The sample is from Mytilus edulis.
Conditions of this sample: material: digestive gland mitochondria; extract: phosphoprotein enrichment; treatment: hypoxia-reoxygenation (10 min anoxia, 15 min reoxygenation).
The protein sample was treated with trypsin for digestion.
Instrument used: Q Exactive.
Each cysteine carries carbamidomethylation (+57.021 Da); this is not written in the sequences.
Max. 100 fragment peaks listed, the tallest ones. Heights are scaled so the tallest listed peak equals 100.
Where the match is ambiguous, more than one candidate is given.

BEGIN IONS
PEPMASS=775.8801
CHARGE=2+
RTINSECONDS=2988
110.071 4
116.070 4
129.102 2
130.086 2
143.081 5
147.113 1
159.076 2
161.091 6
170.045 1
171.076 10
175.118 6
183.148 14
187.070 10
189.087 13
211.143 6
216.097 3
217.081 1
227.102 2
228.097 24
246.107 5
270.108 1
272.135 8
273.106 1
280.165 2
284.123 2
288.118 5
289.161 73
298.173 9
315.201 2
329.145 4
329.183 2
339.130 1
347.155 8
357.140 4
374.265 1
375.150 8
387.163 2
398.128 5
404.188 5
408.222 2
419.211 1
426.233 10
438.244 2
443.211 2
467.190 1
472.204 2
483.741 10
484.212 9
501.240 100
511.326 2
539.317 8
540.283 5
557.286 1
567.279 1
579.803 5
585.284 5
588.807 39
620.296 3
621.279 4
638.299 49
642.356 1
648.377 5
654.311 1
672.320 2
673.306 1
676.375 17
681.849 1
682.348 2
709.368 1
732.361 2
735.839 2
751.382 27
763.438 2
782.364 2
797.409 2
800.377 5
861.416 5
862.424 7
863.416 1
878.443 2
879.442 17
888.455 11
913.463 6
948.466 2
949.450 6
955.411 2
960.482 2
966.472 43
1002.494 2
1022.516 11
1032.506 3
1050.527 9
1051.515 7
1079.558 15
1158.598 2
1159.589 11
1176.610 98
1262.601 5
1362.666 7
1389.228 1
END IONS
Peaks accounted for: {"y1": 175.118, "y2": 289.161, "y3": 404.188, "y4": 501.240, "y5": 638.299, "y6": 751.382, "y7": 879.442, "y8": 966.472, "y8^2": 483.741, "y9": 1079.558, "y9^2": 540.283, "y10": 1176.610, "y10^2": 588.807, "y12": 1362.666, "y13^2": 732.361, "b2": 189.087, "b3": 246.107, "b4": 375.150, "b5": 472.204, "b6": 585.284, "b7": 672.320, "b8": 800.377, "b9": 913.463, "b10": 1050.527, "b12": 1262.601, "y2-NH3": 272.135, "y3-NH3": 387.163, "y4-NH3": 484.212, "y5-NH3": 621.279, "y8-H2O": 948.466, "y8-NH3": 949.450, "y10-H2O": 1158.598, "y10-NH3": 1159.589, "y10-H2O^2": 579.803, "b2-H2O": 171.076, "b3-H2O": 228.097, "b4-H2O": 357.140, "b6-H2O": 567.279, "b7-H2O": 654.311, "b8-H2O": 782.364, "b10-H2O": 1032.506, "a2": 161.091, "a4": 347.155, "int(TG)": 159.076, "int(PL-CO)": 183.148, "int(GE)": 187.070, "int(PL)": 211.143, "int(SQ)": 216.097, "int(EP)": 227.102, "int(TGE-H2O)": 270.108, "int(PLS-H2O)": 280.165, "int(GEP)": 284.123, "int(TGE)": 288.118, "int(PLS)": 298.173, "int(LSQ)": 329.183, "int(PLSQ)": 426.233, "int(PLSQL)": 539.317, "int(PLSQLH)": 676.375, "H immonium": 110.071}
Candidates, best first:
  STGEPLSQLHPDNR (prob. 0.99)
Formula: C64H103N21O24 | Monoisotopic mass: 1549.7485 Da | Mass error: -1.8 ppm | Bond coverage: 13 of 13 | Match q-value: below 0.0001 | Stretches of unproven order: none